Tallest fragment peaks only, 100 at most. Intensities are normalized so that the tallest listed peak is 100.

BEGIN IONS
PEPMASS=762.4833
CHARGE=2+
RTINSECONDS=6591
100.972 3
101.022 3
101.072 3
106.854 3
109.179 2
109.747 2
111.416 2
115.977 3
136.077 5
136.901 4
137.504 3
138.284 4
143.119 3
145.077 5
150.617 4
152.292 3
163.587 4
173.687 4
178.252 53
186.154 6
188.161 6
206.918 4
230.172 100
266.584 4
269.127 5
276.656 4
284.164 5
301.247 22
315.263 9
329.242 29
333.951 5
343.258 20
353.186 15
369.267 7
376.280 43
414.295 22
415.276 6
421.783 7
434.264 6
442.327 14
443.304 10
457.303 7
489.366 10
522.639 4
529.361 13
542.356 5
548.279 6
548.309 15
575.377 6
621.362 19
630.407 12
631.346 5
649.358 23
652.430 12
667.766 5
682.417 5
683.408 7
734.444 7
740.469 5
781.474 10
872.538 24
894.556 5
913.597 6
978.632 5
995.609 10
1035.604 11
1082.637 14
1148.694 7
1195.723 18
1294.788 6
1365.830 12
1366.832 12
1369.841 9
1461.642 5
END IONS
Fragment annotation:
376.28 y1 +K[TMT6plex]
489.37 y2 +L
652.43 y3 +Y
781.47 y4 +E
894.56 y5 +L
995.61 y6 +T
1082.64 y7 +S
1195.72 y8 +L
329.24 b1 +[TMT6plex]-V
442.33 b2 +L
529.36 b3 +S
630.41 b4 +T
872.54 b6 +LE
1035.60 b7 +Y
1148.69 b8 +L
301.25 a1
136.08 Y immonium
230.17 whole tag
Candidate: [TMT6plex]-VLSTLEYLK[TMT6plex], probability 99%
Modifications: a TMT 6/10/11-plex tag on the N-terminus and a TMT 6/10/11-plex tag on K9
Calculated monoisotopic mass: 1522.9376 Da
Precursor error: +9.5 ppm
Share of listed intensity explained: 46%
Cleavages seen: 8 of 8
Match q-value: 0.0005
Residues the ladder does not order: none

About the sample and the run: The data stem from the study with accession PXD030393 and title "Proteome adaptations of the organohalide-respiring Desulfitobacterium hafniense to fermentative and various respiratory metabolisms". Sample from Desulfitobacterium hafniense DCB-2. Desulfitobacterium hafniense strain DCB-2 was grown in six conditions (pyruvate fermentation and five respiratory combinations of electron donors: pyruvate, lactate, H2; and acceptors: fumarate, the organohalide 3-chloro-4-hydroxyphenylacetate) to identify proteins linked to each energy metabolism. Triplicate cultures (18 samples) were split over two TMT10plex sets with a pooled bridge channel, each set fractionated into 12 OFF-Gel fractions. Sample conditions: strain: DCB-2; material: cells; extract: OFF-Gel peptide fraction; fraction: 07. Proteins were cut into peptides with trypsin. Which instrument and fragmentation? Orbitrap Fusion Lumos and HCD.